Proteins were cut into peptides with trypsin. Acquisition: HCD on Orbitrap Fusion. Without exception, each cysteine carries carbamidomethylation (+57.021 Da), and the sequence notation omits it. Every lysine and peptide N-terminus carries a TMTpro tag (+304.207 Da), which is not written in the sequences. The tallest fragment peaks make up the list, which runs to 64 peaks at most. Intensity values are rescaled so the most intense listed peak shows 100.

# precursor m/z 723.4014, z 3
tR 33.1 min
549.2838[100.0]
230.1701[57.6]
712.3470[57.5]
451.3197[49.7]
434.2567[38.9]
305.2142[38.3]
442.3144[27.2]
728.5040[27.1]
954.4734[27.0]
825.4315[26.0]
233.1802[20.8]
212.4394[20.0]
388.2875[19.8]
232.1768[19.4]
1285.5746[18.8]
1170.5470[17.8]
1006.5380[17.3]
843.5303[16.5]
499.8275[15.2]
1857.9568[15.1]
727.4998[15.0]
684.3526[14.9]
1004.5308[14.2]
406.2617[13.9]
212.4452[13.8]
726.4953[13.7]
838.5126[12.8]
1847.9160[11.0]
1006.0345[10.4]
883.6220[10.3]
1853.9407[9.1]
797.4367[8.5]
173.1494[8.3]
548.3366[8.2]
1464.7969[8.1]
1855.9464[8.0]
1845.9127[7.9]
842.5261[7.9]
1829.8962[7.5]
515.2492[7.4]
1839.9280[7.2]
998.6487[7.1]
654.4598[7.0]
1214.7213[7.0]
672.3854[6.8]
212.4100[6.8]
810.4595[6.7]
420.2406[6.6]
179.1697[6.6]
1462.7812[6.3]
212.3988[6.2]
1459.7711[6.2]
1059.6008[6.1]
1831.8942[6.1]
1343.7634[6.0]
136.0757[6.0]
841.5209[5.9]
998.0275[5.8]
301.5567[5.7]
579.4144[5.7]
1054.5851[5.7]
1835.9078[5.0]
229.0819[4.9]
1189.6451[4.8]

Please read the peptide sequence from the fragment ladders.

In neutral form, the 3+ precursor at m/z 723.4014 has a mass of 2167.182 Da.

The y ions, taken from the C-terminus, build up from water plus a proton (19.018):
y1 451.3197: +432.3019 = K(+304.21)
y2 883.6220: +432.3023 = K(+304.21)
y3 998.6487: +115.0267 = D
y5 1214.7213: +216.0726 = a gap that may be D + T, or E + S (this step gives no order)
y6 1343.7634: +129.0421 = E
Subtracting the last y ion from MH+: 824.43 = residues left unassigned

b series | from N-terminus | start H+ (1.007):
b1 434.2567: +433.2494 = E with the terminal +304.21
b2 549.2838: +115.0271 = D
b3 712.3470: +163.0632 = Y
b4 825.4315: +113.0845 = L/I
b5 954.4734: +129.0419 = E
b7 1170.5470: +216.0736 = a gap that may be D + T, or E + S (this step gives no order)
b8 1285.5746: +115.0276 = D
Last b ion to whole peptide (MH+, less water): 864.60 = a gap consistent with K(+304.21) + K(+304.21)

Combined: EDYLE[216.0736]DKK. These steps give only the mass of each gap. Any L could be I.

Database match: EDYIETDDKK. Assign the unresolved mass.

The gap of 216.0736 is TD, calculated 216.075.
The peptide's calculated mass is 2167.183 Da.

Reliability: almost certain, 99%
Interpreted peaks:
- Imm-Y, 136.0757
- whole tag, 305.2142
- a1, 406.2617
- b1, 434.2567
- y2++, 442.3144
- y1, 451.3197
- y3++, 499.8275
- y4-H2O++, 548.3366
- b2, 549.2838
- y6++, 672.3854
- a3, 684.3526
- b3, 712.3470
- a4, 797.4367
- y8++, 810.4595
- b4, 825.4315
- y2, 883.6220
- b5, 954.4734
- y3, 998.6487
- b7, 1170.5470
- y5, 1214.7213
- b8, 1285.5746
- y6, 1343.7634